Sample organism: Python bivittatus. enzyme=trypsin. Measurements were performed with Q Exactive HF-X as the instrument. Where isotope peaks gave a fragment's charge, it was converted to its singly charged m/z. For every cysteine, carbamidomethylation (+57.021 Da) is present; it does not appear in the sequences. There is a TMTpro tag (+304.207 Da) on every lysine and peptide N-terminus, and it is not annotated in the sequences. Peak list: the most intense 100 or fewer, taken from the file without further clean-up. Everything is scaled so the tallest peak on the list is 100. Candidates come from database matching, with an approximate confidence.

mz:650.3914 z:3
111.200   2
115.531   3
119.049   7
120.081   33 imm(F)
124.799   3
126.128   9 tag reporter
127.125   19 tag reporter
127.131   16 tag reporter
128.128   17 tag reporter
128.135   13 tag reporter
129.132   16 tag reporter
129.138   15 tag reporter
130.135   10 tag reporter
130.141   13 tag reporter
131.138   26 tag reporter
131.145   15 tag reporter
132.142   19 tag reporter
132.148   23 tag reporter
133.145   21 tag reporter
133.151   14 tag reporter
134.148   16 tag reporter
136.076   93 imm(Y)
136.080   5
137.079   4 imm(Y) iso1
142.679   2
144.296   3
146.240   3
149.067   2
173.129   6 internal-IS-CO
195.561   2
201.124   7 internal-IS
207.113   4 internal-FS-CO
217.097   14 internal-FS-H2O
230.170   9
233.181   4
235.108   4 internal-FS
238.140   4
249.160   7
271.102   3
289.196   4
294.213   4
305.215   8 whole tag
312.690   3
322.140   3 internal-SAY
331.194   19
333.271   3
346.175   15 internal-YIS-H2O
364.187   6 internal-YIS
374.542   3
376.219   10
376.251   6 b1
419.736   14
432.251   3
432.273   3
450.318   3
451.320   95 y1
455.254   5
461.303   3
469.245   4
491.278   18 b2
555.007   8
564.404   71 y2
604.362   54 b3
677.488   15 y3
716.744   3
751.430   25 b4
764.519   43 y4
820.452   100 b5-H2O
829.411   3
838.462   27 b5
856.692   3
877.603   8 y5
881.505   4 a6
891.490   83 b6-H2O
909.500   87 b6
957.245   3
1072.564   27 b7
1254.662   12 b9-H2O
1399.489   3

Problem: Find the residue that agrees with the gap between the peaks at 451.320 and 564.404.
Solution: The two peaks differ by 113.084; this matches leucine or isoleucine (L/I), residue mass 113.084.

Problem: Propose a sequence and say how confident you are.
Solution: ADIFSAYISLLK
Assignment confidence: 99%